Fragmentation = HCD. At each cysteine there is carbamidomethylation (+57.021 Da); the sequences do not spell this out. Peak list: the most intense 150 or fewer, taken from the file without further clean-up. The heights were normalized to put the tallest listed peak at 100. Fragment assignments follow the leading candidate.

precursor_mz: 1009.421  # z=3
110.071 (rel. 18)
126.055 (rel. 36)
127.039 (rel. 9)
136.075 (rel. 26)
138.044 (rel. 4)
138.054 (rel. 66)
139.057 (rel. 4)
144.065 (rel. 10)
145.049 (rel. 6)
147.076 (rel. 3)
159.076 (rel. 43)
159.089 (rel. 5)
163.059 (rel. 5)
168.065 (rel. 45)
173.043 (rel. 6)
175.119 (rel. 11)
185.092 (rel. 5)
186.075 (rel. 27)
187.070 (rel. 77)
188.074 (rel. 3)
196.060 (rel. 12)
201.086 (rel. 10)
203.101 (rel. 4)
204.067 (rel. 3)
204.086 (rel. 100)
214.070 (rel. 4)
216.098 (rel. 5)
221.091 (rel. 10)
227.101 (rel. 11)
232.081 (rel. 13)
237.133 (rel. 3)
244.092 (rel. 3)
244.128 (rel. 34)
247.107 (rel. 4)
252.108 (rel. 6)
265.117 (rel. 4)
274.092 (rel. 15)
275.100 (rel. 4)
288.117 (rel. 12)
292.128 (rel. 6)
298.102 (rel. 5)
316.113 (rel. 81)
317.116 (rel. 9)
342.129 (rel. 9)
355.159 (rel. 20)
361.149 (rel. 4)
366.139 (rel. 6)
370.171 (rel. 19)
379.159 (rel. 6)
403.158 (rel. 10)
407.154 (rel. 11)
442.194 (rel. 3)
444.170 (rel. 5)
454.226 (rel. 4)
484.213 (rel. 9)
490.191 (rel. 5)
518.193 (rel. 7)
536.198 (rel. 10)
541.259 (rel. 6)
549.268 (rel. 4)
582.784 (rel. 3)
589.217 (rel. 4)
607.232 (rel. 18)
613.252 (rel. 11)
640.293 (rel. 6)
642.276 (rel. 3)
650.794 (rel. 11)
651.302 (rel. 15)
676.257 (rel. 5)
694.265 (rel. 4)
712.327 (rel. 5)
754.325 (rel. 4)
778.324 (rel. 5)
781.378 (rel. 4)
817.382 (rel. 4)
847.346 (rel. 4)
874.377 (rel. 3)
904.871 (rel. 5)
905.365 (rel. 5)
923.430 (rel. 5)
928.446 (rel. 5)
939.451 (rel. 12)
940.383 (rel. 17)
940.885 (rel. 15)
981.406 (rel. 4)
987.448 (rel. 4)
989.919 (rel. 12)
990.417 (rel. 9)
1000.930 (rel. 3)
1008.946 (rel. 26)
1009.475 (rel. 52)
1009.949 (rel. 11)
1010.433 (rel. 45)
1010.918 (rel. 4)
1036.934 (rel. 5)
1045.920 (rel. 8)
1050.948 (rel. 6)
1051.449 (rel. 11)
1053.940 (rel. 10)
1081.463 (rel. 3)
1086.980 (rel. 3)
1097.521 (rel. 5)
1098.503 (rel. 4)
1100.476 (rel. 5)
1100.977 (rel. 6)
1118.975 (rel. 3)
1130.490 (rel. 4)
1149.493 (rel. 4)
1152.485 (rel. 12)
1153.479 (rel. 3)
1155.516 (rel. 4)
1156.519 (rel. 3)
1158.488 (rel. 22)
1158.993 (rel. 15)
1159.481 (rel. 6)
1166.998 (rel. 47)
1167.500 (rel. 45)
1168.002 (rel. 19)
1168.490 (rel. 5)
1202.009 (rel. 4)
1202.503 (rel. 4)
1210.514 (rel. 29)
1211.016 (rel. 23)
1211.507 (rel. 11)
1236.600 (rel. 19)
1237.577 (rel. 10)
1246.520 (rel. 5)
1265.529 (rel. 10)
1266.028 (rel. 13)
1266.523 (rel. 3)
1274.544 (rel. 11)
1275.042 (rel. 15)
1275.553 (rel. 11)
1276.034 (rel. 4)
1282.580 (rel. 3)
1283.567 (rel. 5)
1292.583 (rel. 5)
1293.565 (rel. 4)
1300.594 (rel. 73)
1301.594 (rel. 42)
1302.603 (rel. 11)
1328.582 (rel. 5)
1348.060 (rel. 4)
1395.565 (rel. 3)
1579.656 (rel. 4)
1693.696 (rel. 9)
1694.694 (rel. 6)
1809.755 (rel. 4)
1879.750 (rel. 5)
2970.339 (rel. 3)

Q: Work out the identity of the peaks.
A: 370.171 [y3 +HVD], 484.213 [y4 +N], 613.252 [y5 +E], 712.327 [y6 +V], 939.451 [y9 +GGL], 1155.516 [y11 +SE], 1292.583 [y12 +H], 1579.656 [y15 +GDD], 1693.696 [y16 +N], 847.346 [y16++], 904.871 [y17++ +D], 1879.750 [y18 +A], 940.383 [y18++], 989.919 [y19++ +V], 1053.940 [y20++ +Q], 1166.998 [y22++ +PE], 1210.514 [y23++ +S], 1274.544 [y25++ +GA], 187.070 [b2 +DA], 316.113 [b3 +E], 536.198 [b5 +YG], 607.232 [b6 +A], 694.265 [b7 +S], 981.406 [y19-NH3++], 1158.488 [y22-NH3++], 1202.009 [y23-NH3++], 1265.529 [y25-H2O++], 298.102 [b3-H2O], 518.193 [b5-H2O], 589.217 [b6-H2O], 676.257 [b7-H2O], 159.076 [a2], 288.117 [a3], 185.092 [int(SP)], 201.086 [int(AE)], 216.098 [int(GAS)], 221.091 [int(YG)], 227.101 [int(PE)], 237.133 [int(HV)], 244.092 [int(EN)], 252.108 [int(NH)], 292.128 [int(YGA)], 355.159 [int(PEQ)], 379.159 [int(YGAS)], 442.194 [int(SPEQ)], 454.226 [int(PEQV)], 640.293 [int(PEQVAD)], 110.071 [H immonium], 136.075 [Y immonium], 188.074 [b2 isotope], 317.116 [b3 isotope], 905.365 [y17++ isotope], 940.885 [y18++ isotope], 990.417 [y19++ isotope], 1156.519 [y11 isotope], 1158.993 [y22-NH3++ isotope], 1167.500 [y22++ isotope], 1168.002 [y22++ 2nd isotope], 1202.503 [y23-NH3++ isotope], 1211.016 [y23++ isotope], 1211.507 [y23++ 2nd isotope], 1266.028 [y25-H2O++ isotope], 1266.523 [y25-H2O++ 2nd isotope], 1275.042 [y25++ isotope], 1275.553 [y25++ 2nd isotope], 1694.694 [y16 isotope]

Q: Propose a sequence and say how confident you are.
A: DAEYGASPEQVADNGDDHSEGGLVENHVD, almost certain

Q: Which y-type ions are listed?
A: y3, y4, y5, y6, y9, y11, y12, y15, y16, y17, y18, y19, y20, y22, y23 and y25.

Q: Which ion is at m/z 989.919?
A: The peak at m/z 989.919 is assigned to y19++, which represents the last 19 residues (VADNGDDHSEGGLVENHVD), charge 2+.